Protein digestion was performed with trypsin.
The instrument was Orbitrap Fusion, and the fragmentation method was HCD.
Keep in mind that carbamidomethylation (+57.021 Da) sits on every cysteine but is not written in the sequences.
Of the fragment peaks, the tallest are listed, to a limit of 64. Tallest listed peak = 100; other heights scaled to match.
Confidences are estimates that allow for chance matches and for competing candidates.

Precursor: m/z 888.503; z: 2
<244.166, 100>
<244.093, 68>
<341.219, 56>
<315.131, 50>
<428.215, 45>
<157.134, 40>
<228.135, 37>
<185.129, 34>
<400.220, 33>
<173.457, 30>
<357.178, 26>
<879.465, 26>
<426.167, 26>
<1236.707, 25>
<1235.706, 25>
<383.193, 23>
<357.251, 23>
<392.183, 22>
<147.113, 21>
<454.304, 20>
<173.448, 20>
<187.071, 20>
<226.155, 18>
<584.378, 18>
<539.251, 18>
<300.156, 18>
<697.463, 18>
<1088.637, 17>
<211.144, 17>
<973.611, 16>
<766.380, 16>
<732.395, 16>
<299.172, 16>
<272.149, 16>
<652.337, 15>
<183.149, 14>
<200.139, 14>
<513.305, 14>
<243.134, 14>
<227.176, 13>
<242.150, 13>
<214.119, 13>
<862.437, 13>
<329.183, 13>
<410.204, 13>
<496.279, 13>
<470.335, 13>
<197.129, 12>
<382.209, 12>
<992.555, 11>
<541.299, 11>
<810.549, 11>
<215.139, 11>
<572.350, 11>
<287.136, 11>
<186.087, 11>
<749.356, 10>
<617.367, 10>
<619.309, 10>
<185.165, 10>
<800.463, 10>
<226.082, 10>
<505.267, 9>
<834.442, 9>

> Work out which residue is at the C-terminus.
Lysine, symbol K.

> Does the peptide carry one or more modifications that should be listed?
The answer is no.

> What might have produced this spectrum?
1) LAGGEIFDYILNLLPK: 95%

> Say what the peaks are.
147.11 = y1; 157.13 = a2; 185.13 = b2; 186.09 = internal-AGG; 226.08 = internal-GGE-18; 226.16 = y2-18; 242.15 = b3; 244.09 = internal-GGE; 244.17 = y2; 299.17 = b4; 300.16 = internal-GEI; 315.13 = internal-AGGE; 341.22 = internal-ILN; 357.18 = internal-GGEI; 357.25 = y3; 392.18 = internal-DYI; 400.22 = a5; 410.20 = b5-18; 426.17 = internal-FDY; 428.22 = b5; 454.30 = internal-ILNL; 470.34 = y4; 505.27 = internal-DYIL; 513.31 = a6; 539.25 = internal-IFDY; 541.30 = b6; 584.38 = y5; 697.46 = y6; 810.55 = y7; 973.61 = y8; 1088.64 = y9; 1235.71 = y10; 1236.71 = y10 isotope

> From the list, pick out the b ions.
b2, b3, b4, b5 and b6.